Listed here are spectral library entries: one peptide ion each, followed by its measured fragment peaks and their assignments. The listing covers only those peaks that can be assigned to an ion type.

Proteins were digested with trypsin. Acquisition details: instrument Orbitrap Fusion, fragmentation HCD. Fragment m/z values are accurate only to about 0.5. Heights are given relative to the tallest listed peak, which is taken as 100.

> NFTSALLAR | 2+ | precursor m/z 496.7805
120.15, 45 <immonium F>
158.15, 8 <y1-NH3+>
175.15, 31 <y1+>
229.20, 5 <y2-NH3+>
234.20, 63 <a2+>
245.11, 7 <b2-NH3+>
246.19, 20 <y2+>
262.14, 15 <b2+>
346.23, 5 <b3-NH3+>
357.26, 12 <y7-H2O++>
359.30, 12 <y3+>
363.25, 5 <b3+>
472.37, 16 <y4+>
473.42, 6 <y4+ iso1>
503.31, 8 <b5-H2O+>
543.39, 22 <y5+>
544.42, 6 <y5+ iso1>
630.42, 47 <y6+>
631.38, 17 <y6+ iso1>
713.47, 7 <y7-H2O+>
731.50, 100 <y7+>
732.51, 39 <y7+ iso1>
Confidence: 99%

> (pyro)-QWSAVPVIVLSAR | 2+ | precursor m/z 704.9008
159.13, 2 <immonium W>
175.15, 4 <y1+>
298.15, 5 <b2+>
333.17, 2 <y3+>
357.23, 3 <a3+>
367.13, 19 <b3-H2O+>
385.22, 15 <b3+>
386.16, 4 <b3+ iso1>
427.97, 10 <y8++>
438.18, 31 <b4-H2O+>
446.32, 4 <y4+>
456.23, 21 <b4+>
457.23, 4 <b4+ iso1>
545.36, 5 <y5+>
546.33, 2 <y5+ iso1>
555.26, 3 <b5+>
556.25, 2 <b5+ iso1>
658.45, 7 <y6+>
659.43, 4 <y6+ iso1>
757.51, 2 <y7+>
854.58, 100 <y8+>
855.55, 49 <y8+ iso1>
953.66, 4 <y9+>
954.66, 3 <y9+ iso1>
Confidence: 99%